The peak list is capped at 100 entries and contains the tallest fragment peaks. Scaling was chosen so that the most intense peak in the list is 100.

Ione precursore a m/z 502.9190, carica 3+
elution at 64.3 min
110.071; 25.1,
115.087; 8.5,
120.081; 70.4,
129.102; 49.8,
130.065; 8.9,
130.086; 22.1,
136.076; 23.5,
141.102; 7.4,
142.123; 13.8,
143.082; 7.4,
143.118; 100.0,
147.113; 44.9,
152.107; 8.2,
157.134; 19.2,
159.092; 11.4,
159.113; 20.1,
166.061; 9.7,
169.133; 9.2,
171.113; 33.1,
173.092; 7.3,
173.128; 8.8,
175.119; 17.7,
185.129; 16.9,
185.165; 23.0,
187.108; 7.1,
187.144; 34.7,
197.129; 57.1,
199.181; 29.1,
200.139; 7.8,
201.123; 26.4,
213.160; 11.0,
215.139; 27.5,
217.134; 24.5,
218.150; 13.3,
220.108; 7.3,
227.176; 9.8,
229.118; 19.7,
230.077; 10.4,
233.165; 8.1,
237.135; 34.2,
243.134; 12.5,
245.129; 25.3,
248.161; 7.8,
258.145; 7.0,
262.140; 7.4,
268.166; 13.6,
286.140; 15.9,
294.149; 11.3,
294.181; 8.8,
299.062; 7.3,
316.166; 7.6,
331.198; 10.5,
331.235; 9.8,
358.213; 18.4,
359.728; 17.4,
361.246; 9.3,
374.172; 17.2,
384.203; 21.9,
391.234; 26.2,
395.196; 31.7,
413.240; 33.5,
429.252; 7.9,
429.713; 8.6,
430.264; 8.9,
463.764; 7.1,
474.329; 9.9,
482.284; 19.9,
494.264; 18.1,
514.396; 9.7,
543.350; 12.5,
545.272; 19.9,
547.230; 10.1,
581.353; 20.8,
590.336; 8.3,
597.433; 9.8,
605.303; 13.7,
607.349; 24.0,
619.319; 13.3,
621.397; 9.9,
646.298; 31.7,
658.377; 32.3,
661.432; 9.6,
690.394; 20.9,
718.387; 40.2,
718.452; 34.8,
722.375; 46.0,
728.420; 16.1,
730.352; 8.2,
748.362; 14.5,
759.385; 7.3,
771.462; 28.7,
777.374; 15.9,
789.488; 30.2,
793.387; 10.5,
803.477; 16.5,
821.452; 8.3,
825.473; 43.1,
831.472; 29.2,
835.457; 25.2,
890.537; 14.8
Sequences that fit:
1) VHFFDIENNPFK - 99%
Theoretical neutral mass: 1505.7303 Da
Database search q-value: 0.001
Residues whose order the peaks leave open: V1-H2, F4-D5
Annotation:
110.071,Imm-H
120.081,Imm-F
129.102,y1-H2O
130.086,y1-NH3
147.113,y1
237.135,b2
294.181,y2
384.203,b3
391.234,y3
619.319,y5
646.298,b5
730.352,y6-H2O
748.362,y6
759.385,b6
Likely interfering peptide: YRPTSLIIAATPFVHVAR/4 at m/z 503.79, with y1 175.119, y4 482.284, y5 581.353, b5 605.303, b6 718.387, y6 728.420, y7 825.473, b7 831.472

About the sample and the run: The protease used was trypsin. Fragmentation: HCD; instrument: Orbitrap Exploris 480.